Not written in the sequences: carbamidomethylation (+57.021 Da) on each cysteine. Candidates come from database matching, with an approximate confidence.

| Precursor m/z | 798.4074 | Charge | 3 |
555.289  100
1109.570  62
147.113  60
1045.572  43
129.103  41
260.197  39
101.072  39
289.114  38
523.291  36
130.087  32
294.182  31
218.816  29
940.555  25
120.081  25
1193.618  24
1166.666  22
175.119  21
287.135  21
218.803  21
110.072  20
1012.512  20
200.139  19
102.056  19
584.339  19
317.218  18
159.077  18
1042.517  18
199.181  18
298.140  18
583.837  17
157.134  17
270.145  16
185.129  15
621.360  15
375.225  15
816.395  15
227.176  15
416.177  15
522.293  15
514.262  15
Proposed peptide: TGQELK(gg)EAALEPSM(ox)EK(gg)IFK
How sure: about even
Neutral mass: 2392.200 Da
Fragment assignments: 555.289 is y_8++; 1109.570 is y_8; 147.113 is y_1; 1045.572 is y_8-CH4SO; 129.103 is y_1-H2O; 101.072 is Q immonium; 523.291 is y_8-CH4SO++; 130.087 is y_1-NH3; 294.182 is y_2; 120.081 is F immonium; 287.135 is b_3; 1012.512 is y_7; 102.056 is E immonium; 159.077 is b_2; 1042.517 is b_9; 816.395 is int. PSM(ox)EK(gg)I; 416.177 is b_4; 514.262 is int. K(gg)EAA

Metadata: organism=Homo sapiens. Experimental condition: strain: U2OS; material: cells; treatment: MG132 (proteasome inhibitor); dose: 10 µM; time: 4 h; medium: DMEM with 10% fetal bovine serum; extract: diGly (K-ε-GG) antibody enrichment; fraction: pool P1. For digestion, trypsin was used. Spectra were acquired by HCD fragmentation; the instrument was Q Exactive.